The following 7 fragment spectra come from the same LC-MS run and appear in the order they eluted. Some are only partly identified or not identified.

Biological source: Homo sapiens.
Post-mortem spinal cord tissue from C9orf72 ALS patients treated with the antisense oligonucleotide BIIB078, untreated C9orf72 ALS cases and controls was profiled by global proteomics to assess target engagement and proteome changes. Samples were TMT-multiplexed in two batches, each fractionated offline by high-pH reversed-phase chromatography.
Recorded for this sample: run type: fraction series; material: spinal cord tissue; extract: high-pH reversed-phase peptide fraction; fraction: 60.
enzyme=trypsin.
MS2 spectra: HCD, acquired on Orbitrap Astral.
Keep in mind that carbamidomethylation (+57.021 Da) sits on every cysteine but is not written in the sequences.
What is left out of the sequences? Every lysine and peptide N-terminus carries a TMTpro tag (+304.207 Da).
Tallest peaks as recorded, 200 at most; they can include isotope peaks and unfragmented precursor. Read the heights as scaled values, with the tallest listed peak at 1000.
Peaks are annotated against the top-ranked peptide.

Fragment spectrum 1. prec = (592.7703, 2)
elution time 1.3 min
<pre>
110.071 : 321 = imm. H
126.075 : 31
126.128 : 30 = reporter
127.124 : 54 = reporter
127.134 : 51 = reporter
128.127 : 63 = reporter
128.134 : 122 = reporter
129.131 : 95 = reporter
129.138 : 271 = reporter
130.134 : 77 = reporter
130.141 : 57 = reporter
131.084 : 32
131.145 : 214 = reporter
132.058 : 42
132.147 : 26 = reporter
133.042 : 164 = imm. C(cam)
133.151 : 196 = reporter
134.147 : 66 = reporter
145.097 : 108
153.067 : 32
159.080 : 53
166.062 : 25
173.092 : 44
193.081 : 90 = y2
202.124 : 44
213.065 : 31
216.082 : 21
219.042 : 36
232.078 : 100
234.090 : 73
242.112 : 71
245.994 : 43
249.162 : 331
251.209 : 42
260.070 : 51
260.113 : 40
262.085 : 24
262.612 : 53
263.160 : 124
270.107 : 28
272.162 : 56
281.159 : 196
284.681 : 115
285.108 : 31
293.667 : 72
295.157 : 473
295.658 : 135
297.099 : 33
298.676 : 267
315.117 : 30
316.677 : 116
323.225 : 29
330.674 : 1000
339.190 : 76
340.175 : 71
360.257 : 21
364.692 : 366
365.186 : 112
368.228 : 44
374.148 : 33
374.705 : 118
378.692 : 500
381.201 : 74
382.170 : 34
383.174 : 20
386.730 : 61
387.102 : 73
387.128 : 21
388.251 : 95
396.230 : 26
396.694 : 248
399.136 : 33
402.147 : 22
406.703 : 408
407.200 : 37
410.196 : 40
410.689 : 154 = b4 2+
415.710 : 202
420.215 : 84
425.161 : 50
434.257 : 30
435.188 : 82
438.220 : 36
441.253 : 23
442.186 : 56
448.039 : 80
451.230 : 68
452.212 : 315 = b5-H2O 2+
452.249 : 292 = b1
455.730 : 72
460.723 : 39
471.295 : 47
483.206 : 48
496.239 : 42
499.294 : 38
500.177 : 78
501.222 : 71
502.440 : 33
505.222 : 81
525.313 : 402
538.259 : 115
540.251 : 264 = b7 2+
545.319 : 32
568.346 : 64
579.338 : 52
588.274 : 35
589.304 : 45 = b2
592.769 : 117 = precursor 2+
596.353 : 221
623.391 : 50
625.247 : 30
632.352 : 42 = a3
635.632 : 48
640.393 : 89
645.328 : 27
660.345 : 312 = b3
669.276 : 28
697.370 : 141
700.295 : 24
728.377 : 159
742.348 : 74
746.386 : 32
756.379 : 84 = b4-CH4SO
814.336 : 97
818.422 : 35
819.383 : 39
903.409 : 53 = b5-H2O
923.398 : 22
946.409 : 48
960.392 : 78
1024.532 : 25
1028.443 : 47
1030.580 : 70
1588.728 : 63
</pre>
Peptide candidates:
1. M(ox)HACTASS	0.75

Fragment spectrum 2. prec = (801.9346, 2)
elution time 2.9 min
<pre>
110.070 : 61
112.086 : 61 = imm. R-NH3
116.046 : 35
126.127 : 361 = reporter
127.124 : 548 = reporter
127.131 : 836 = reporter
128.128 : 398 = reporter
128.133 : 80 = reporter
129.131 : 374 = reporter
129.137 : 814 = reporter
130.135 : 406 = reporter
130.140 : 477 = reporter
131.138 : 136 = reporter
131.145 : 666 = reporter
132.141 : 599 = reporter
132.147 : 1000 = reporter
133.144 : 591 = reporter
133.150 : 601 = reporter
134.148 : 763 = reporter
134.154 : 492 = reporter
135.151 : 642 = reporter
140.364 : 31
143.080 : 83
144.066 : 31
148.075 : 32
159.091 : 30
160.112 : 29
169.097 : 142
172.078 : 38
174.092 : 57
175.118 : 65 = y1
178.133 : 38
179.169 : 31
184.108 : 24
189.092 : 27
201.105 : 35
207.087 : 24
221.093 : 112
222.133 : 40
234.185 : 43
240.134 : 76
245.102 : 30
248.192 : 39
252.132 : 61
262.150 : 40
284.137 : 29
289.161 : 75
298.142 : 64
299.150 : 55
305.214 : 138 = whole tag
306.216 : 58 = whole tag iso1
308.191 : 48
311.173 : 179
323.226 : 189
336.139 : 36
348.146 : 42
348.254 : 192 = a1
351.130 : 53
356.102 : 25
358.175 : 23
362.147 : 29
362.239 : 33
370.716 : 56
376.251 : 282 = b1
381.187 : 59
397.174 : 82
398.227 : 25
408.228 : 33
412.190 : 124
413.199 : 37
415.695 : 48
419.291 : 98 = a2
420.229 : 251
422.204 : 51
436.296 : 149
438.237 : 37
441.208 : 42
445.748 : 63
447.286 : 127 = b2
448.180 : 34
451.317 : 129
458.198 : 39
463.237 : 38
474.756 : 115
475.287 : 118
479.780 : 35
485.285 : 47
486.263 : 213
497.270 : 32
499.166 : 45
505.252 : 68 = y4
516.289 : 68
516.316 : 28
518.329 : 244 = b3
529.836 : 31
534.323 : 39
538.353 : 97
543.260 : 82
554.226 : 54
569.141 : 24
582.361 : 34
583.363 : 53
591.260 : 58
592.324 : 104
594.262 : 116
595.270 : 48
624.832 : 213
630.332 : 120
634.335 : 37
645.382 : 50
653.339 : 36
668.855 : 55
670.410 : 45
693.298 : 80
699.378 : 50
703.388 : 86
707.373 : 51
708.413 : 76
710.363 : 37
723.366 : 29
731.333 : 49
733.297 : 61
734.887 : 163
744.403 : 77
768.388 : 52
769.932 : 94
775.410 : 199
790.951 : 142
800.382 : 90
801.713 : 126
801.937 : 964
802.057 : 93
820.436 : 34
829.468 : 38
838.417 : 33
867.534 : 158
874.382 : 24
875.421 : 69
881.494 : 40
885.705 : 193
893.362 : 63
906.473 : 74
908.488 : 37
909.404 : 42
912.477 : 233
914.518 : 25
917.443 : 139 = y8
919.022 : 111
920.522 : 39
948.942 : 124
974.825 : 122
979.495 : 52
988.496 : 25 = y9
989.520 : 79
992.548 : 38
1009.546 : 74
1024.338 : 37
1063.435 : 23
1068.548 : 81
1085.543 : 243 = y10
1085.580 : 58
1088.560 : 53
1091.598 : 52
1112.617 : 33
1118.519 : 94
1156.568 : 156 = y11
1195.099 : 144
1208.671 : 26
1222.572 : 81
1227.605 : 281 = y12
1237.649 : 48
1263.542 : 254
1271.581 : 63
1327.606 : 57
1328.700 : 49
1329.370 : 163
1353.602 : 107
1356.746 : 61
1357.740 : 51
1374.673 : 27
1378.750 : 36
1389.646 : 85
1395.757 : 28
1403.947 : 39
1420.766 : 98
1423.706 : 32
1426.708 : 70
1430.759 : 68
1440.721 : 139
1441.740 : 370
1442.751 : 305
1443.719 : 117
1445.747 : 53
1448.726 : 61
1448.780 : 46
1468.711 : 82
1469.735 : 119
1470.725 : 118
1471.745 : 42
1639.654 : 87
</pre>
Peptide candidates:
1. AAAPAPVSEAVCR	0.45

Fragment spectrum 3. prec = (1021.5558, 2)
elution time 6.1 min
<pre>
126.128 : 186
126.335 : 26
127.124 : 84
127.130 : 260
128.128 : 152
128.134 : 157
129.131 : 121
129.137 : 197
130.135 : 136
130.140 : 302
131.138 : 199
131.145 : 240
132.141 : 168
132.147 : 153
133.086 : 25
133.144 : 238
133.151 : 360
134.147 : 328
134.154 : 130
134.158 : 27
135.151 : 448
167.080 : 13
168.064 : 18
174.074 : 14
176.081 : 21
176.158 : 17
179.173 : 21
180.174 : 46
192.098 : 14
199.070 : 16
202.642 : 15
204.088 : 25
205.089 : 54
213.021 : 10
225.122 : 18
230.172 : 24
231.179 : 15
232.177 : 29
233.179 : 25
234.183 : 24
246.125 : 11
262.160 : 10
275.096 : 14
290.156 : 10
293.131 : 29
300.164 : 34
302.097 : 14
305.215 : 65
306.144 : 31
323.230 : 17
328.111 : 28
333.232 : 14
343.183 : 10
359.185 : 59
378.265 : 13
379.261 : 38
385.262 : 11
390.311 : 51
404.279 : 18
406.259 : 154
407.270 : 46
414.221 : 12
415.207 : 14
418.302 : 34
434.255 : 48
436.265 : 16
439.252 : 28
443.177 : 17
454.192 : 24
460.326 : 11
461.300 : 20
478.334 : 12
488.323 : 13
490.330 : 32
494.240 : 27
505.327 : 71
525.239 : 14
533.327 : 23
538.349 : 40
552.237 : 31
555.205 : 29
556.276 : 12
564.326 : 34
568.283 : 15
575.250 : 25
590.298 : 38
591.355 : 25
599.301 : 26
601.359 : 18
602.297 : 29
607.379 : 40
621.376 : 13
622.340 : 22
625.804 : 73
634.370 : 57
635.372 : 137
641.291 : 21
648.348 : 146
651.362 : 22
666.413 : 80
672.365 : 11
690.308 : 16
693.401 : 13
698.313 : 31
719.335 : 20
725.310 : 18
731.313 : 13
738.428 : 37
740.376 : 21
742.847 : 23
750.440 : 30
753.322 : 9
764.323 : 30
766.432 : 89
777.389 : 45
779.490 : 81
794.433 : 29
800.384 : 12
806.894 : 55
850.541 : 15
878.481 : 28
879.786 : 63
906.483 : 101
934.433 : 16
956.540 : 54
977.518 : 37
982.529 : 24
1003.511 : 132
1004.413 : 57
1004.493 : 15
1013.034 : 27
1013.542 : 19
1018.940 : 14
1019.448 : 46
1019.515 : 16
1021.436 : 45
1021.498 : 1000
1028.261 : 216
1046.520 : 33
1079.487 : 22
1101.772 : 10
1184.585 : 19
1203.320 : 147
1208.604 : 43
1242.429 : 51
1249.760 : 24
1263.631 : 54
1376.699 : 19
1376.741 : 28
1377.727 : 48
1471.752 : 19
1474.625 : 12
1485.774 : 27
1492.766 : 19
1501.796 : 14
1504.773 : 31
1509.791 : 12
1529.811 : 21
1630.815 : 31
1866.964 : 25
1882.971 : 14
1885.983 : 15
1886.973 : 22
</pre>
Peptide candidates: no reliable match

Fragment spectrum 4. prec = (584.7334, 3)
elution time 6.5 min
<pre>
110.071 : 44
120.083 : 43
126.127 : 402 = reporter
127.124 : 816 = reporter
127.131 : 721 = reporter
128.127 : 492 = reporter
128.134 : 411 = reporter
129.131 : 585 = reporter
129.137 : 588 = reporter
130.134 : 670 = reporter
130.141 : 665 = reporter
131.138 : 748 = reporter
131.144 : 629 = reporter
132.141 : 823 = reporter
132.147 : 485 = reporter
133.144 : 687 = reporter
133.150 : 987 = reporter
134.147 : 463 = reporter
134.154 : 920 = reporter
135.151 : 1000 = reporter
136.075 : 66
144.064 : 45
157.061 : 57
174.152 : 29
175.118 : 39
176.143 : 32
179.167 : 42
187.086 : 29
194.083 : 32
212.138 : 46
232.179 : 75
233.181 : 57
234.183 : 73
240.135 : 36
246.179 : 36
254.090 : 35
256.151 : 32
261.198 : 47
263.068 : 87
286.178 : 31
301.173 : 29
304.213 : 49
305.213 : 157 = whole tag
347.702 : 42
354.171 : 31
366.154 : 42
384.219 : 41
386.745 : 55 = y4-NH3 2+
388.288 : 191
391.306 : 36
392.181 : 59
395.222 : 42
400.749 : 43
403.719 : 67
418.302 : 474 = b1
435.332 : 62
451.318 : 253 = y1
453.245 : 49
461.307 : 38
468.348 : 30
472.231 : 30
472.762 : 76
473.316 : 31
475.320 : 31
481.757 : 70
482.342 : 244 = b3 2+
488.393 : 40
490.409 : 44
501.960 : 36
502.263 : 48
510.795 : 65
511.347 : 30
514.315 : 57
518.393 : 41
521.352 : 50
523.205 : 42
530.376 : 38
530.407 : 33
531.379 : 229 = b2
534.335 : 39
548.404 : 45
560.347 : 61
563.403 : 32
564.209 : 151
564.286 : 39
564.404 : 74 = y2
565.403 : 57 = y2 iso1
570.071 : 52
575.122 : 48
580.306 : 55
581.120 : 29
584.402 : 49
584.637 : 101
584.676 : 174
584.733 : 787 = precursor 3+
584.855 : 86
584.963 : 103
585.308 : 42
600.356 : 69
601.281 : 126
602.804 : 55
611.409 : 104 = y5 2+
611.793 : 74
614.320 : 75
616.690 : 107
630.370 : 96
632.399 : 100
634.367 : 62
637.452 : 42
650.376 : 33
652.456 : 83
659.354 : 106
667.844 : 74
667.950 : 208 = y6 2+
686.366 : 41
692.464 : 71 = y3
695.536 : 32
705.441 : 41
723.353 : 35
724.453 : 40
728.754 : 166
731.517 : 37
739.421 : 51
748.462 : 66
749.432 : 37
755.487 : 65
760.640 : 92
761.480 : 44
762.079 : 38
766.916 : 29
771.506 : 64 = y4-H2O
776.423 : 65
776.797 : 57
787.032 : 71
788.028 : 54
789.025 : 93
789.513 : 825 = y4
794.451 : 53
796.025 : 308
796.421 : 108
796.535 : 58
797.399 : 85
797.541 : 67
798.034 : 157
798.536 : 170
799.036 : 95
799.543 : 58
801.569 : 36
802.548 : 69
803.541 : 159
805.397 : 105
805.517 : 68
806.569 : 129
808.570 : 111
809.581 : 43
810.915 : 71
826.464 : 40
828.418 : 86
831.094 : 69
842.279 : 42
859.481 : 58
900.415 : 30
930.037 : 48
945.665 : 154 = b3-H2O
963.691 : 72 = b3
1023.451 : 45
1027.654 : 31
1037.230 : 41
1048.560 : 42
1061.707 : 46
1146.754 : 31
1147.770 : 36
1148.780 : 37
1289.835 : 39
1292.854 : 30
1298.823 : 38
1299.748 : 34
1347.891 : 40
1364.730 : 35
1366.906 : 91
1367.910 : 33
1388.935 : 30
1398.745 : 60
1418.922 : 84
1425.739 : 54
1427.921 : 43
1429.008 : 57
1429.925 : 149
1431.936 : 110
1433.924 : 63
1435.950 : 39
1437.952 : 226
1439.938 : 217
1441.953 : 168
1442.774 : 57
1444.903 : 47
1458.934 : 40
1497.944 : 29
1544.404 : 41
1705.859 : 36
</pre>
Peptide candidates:
1. ILKPQLK	0.90

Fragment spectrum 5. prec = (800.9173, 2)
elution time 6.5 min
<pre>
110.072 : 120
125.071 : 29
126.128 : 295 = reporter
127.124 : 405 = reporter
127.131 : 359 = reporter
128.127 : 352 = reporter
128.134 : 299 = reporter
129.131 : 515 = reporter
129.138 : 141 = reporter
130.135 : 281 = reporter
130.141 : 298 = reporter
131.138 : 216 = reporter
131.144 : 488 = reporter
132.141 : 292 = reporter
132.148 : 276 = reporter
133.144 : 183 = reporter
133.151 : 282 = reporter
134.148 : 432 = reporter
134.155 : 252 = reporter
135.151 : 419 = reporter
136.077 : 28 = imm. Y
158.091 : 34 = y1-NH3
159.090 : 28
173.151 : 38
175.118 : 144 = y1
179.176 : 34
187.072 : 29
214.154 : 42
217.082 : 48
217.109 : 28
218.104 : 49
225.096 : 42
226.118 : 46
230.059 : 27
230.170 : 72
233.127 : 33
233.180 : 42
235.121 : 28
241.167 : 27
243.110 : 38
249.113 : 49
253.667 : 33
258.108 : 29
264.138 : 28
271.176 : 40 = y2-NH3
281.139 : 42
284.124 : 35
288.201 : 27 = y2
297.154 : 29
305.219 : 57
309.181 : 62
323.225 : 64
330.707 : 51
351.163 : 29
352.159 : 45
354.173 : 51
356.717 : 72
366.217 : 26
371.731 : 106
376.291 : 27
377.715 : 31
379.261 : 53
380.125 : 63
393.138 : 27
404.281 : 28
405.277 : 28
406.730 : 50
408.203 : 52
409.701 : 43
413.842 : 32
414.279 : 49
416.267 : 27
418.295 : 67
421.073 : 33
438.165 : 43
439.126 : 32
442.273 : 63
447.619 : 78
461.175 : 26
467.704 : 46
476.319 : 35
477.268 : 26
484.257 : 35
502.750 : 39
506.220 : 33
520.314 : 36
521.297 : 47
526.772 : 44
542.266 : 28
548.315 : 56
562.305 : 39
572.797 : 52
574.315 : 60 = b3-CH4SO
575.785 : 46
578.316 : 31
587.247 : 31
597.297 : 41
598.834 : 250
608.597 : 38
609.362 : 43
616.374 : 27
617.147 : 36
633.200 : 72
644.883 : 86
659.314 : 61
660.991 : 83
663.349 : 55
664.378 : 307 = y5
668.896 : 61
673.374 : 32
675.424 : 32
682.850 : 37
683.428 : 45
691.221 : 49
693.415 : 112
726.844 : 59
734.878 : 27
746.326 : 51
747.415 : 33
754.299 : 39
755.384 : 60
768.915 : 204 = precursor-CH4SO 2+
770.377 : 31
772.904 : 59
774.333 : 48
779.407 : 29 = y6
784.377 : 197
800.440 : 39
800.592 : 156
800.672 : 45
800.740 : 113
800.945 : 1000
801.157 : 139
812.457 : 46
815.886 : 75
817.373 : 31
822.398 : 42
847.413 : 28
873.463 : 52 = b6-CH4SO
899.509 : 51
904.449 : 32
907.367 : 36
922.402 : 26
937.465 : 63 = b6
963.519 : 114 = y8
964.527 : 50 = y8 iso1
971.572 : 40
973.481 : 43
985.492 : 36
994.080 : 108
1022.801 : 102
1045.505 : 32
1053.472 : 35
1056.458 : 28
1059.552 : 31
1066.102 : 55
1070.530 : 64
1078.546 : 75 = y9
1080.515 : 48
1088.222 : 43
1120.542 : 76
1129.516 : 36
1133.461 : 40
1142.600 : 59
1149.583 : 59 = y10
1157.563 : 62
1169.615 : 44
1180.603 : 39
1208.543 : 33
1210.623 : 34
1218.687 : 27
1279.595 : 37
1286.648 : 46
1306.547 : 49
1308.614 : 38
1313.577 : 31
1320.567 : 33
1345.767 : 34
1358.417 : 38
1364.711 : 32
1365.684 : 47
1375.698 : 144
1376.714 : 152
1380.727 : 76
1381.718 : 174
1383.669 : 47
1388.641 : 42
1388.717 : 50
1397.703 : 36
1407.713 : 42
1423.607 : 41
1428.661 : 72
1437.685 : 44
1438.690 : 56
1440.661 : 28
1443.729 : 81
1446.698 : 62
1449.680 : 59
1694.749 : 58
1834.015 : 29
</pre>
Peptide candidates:
1. M(ox)ADALDNYVIR	0.65

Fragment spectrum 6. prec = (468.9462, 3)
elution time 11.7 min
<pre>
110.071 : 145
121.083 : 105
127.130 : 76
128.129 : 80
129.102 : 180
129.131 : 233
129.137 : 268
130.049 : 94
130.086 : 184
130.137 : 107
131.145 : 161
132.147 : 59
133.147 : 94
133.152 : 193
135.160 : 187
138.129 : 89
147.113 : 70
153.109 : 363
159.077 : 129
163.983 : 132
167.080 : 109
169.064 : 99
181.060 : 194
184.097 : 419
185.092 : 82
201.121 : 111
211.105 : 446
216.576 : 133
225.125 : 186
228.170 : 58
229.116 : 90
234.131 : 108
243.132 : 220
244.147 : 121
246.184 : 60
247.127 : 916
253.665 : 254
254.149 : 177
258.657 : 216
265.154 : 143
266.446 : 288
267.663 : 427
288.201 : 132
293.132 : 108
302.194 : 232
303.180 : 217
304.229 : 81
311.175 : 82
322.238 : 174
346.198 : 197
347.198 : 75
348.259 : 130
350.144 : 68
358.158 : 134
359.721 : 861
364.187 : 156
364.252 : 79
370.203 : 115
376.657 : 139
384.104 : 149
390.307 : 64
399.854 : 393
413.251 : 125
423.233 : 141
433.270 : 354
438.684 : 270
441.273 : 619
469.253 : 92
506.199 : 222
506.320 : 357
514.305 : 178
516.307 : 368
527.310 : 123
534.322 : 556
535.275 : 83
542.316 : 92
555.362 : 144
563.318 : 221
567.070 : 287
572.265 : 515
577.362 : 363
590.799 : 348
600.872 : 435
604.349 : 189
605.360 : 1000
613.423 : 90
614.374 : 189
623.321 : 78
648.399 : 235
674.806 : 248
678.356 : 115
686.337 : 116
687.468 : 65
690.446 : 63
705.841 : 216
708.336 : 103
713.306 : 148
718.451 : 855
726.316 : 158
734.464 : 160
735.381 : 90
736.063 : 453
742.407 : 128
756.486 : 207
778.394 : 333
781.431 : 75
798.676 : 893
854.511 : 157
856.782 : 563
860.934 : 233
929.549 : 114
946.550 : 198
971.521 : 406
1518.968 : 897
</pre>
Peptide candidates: unassigned

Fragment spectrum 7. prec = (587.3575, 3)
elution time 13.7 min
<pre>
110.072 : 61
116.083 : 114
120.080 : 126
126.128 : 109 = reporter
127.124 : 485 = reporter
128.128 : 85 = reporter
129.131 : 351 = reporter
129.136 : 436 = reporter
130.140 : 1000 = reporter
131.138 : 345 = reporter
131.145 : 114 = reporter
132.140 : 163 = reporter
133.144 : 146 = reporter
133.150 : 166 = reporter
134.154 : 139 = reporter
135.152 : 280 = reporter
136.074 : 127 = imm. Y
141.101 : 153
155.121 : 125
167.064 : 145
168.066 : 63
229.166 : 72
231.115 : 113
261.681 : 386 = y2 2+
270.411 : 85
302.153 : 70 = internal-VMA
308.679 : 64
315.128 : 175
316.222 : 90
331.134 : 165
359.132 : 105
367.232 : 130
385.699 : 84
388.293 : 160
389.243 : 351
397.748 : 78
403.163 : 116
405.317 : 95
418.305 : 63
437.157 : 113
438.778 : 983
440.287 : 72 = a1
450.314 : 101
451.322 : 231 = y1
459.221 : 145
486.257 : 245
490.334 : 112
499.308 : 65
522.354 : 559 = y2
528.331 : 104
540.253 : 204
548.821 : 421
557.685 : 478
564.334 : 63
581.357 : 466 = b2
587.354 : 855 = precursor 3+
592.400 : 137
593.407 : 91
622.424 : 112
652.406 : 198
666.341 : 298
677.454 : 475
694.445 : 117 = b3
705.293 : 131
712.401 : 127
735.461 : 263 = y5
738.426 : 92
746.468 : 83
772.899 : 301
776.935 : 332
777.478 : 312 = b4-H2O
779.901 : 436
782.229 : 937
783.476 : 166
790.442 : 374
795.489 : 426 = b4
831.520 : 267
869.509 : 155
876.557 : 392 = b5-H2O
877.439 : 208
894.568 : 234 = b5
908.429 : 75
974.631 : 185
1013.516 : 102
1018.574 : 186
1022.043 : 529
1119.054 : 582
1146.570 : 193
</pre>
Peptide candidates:
1. YLLTVMAAAAK	0.85